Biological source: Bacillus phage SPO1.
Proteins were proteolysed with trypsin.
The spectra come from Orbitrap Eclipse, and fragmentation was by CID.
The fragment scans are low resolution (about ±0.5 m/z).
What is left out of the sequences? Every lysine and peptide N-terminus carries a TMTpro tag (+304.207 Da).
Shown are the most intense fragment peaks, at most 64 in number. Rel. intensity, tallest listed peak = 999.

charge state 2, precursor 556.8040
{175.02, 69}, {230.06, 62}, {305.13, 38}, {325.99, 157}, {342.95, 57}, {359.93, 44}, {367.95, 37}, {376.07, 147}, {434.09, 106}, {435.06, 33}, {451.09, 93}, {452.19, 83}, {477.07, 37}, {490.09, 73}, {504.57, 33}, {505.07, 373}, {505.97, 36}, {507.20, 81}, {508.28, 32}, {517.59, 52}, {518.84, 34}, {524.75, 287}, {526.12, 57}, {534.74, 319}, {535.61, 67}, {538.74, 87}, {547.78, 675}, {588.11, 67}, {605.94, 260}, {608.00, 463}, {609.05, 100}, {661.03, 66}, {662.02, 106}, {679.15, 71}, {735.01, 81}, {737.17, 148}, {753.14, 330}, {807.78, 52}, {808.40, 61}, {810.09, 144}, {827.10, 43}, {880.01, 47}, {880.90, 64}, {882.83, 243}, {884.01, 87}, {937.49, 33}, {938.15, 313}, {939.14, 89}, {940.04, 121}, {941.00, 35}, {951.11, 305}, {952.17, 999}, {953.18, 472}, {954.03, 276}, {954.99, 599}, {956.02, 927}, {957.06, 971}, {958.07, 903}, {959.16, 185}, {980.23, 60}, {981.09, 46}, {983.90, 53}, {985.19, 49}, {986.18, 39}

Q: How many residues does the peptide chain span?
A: 7 residues long.

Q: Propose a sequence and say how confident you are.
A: AETFGQR
Est. probability: 99%
Also possible: nothing close

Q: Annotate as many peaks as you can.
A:
175.02 → y(1)
342.95 → y(3)-NH3
359.93 → y(3)
376.07 → b(1)
477.07 → a(2)
490.09 → y(4)-NH3
505.07 → b(2)
505.97 → b(2) isotope
507.20 → y(4)
508.28 → y(4) isotope
547.78 → p-H2O^2+
588.11 → b(3)-H2O
605.94 → b(3)
608.00 → y(5)
609.05 → y(5) isotope
735.01 → b(4)-H2O
737.17 → y(6)
753.14 → b(4)
810.09 → b(5)
938.15 → b(6)
939.14 → b(6) isotope

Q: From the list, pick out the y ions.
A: y1, y3, y4, y5 and y6.

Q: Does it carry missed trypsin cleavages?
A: It has none.

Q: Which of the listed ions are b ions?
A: b1, b2, b3, b4, b5 and b6.

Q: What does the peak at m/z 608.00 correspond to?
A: m/z 608.00 represents y(5), namely the last 5 residues (TFGQR), charge 1+.